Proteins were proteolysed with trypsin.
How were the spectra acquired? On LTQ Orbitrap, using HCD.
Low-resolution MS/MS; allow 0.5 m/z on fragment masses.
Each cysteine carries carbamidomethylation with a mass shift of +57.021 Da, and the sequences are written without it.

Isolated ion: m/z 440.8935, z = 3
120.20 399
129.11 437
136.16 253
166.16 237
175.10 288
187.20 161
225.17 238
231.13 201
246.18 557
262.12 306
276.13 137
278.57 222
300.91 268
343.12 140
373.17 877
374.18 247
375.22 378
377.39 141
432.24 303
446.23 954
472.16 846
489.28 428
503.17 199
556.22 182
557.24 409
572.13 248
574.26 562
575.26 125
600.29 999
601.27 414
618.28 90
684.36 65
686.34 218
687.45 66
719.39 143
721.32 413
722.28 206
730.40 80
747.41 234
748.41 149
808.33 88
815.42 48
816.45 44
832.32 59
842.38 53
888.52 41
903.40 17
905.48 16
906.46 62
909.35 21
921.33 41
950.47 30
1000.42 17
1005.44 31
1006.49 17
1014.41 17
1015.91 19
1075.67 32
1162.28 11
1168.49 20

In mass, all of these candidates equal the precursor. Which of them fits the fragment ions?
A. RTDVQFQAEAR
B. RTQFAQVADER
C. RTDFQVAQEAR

Answer: A (RTDVQFQAEAR). Matching b and y ions: 14 for A, 3 for B and 11 for C.

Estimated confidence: secure
Ions assigned: y1 175.10, y2 246.18, y3 375.22, y4 446.23, y5 574.26, y6 721.32, b3 373.17, b3++ 187.20, b4 472.16, b5 600.29, b5++ 300.91, b6 747.41, b9 1075.67, y5-H2O 556.22, y7-NH3 832.32, a1 129.11, a6 719.39, imm(F) 120.20, y5 M+1 575.26, b5 M+1 601.27, y6 M+1 722.28